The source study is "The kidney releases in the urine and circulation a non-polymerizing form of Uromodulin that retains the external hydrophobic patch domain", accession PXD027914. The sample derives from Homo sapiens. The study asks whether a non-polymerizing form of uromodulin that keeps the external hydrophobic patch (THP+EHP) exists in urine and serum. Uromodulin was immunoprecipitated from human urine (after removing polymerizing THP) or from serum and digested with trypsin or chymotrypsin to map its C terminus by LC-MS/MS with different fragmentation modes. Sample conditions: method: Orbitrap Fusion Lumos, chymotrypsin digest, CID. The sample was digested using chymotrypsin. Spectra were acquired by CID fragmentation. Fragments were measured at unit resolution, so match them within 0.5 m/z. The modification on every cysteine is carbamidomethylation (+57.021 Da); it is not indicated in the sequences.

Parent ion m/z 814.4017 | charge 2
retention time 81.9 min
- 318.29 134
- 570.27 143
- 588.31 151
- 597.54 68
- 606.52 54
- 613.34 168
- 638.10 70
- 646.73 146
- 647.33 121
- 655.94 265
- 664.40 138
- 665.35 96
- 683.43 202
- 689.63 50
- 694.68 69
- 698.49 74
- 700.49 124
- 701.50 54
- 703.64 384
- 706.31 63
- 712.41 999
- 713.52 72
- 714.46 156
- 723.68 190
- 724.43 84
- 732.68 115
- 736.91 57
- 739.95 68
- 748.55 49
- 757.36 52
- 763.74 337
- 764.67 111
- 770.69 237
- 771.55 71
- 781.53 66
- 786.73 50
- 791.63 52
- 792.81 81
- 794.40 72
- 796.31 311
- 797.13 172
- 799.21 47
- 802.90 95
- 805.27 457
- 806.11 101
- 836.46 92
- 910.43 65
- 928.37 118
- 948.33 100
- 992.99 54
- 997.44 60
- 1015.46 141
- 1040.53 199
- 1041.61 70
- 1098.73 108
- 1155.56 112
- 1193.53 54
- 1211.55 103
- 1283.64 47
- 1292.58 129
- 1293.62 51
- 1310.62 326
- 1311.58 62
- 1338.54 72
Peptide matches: {"ESQKDPENSPVVLW": "99%"}
Mods: none | Calculated mass: 1626.7890 Da | Precursor error: -0.1 ppm | Share of listed intensity explained: 55% | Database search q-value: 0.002 | Species: Homo sapiens | Precursor neutral mass: 1626.789 Da | Order not fixed by the main ion series: E1-S2, P6-N8, P10-V11
Identified fragments: {"y2": 318.29, "y5": 613.34, "y6": 700.49, "y9": 1040.53, "y10": 1155.56, "y11": 1283.64, "y12++": 706.31, "b5": 588.31, "b8": 928.37, "b9": 1015.46, "b11": 1211.55, "b12": 1310.62, "b12++": 655.94, "b13++": 712.41, "y6-NH3": 683.43, "b5-H2O": 570.27, "b7-H2O": 796.31, "b8-H2O": 910.43, "b9-H2O": 997.44, "b11-H2O": 1193.53, "b12-H2O": 1292.58, "precursor-H2O++": 805.27, "y6 M+1": 701.50, "b7-H2O M+1": 797.13, "y9 M+1": 1041.61, "b12 M+1": 1311.58}